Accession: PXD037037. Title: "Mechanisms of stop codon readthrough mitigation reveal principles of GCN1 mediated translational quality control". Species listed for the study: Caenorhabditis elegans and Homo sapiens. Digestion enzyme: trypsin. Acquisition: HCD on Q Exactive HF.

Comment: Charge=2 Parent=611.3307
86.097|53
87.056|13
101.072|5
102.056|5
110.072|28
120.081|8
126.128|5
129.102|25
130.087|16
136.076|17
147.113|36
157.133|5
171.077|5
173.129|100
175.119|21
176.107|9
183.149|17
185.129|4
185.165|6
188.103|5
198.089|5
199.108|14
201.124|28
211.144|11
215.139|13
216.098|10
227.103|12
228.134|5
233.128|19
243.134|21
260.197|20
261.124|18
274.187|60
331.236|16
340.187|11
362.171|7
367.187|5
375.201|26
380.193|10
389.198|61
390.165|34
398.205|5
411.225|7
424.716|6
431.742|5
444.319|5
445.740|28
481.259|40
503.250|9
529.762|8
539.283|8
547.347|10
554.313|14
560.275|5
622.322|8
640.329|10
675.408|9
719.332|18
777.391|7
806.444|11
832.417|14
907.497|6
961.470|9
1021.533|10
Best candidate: SLNTMQSTVLK (very high)
PTMs: none; Formula: C51H92N14O18S; Theoretical neutral mass: 1220.6435 Da; Bond coverage: 7 of 10; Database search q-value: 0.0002; Protein match: Nsp1_C domain-containing protein (npp-11, O01576); Measured neutral mass: 1220.647 Da
Fragment matches: a_2+ = 173.13; imm L/I = 86.10; y_1+ = 147.11; y_8-NH3++ = 445.74; b_2+ = 201.12; y_1-H2O+ = 129.10; y_2+ = 260.20; y_1-NH3+ = 130.09; imm N = 87.06; y_7+ = 806.44; y_9+ = 1021.53; y_5+ = 547.35; y_6+ = 675.41; y_8+ = 907.50; imm Q = 101.07; b_4-H2O+ = 398.21